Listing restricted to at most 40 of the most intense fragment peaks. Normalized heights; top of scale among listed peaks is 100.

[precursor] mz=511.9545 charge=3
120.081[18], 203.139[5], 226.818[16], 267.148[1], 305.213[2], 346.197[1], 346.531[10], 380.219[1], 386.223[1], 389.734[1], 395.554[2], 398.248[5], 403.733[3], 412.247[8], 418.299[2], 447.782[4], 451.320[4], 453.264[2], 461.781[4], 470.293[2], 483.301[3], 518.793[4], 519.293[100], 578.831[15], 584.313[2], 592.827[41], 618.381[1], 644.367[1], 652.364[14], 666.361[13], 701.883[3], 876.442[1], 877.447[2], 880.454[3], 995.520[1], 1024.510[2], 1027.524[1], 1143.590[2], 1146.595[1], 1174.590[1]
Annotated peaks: 203.139: y2 +AL | 412.247: b4++ | 461.781: b5++ +V | 519.293: b6++ +D | 592.827: b7++ +F | 666.361: b8++ +F | 701.883: b9++ +A | 403.733: b4-NH3++ | 453.264: b5-NH3++ | 584.313: b7-NH3++ | 120.081: imm. F | 305.213: tag ion
Best candidate: [TMTpro]-RPQHVDFFAL (confidence 0.99)
Molecular formula: C66[13C]7H109N17[15N]2O17 | Theoretical neutral mass: 1532.8424 Da | Error: -0.5 ppm | Matched intensity: 66% | Protein's organism: Bdellovibrio bacteriovorus | Measured neutral mass: 1532.842 Da | Specificity: one end was not made by the enzyme

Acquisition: The enzyme used for digestion was trypsin. Data acquired on Orbitrap Fusion Lumos.